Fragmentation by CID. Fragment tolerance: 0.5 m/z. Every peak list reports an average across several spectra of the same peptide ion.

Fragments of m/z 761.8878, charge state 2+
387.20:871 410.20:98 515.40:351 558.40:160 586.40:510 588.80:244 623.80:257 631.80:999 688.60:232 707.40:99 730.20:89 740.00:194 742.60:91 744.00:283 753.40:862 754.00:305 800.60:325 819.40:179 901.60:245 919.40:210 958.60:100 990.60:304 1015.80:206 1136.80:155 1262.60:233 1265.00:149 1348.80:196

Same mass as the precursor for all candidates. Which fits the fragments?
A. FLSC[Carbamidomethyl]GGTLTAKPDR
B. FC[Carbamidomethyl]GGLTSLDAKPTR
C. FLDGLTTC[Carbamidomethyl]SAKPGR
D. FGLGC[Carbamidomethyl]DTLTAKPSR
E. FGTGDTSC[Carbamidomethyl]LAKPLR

Candidate A: FLSC[Carbamidomethyl]GGTLTAKPDR.

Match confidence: very strong, 99%
Peak assignments: y(3) +PDR (387.20), y(4) +K (515.40), y(5) +A (586.40), y(7) +LT (800.60), y(8) +T (901.60), y(9) +G (958.60), y(10) +G (1015.80), y(12) +SC[Carbamidomethyl] (1262.60), y(12)^2+ (631.80), y(13)^2+ +L (688.60), b(11) (1136.80), b(13) +PD (1348.80), b(9)-H2O (919.40), b(10)-H2O (990.60)